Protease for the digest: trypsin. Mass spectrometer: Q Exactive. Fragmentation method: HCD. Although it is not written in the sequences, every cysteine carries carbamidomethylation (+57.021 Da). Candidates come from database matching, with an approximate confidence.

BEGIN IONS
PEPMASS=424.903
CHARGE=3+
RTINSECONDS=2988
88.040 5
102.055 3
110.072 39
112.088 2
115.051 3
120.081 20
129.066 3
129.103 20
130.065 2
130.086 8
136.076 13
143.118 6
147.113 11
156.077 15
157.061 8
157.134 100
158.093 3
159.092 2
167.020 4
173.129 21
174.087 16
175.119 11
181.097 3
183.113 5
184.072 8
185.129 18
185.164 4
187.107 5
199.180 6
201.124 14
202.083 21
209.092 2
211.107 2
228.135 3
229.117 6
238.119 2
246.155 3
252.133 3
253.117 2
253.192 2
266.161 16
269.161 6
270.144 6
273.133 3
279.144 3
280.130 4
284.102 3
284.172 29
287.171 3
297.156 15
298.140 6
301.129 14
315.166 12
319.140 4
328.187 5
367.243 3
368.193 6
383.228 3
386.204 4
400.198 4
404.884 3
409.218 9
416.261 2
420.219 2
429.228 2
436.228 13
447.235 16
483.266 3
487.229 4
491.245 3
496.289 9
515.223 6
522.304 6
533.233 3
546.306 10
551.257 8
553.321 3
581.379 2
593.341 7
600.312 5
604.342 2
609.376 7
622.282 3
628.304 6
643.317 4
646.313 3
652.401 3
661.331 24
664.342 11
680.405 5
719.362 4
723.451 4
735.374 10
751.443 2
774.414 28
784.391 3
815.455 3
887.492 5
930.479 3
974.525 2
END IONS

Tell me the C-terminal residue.
Arginine, written R.

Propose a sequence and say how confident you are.
SLNALISEAQAR (very high)

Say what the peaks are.
102.055 imm. E; 112.088 imm. R-17; 158.093 y1-17; 173.129 a2; 175.119 y1; 183.113 b2-18; 201.124 b2; 246.155 y2; 287.171 a3; 297.156 b3-18; 298.140 b3-17; 315.166 b3; 368.193 b4-18; 386.204 b4; 593.341 y11^2+; 643.317 y6-18; 661.331 y6; 774.414 y7; 887.492 y8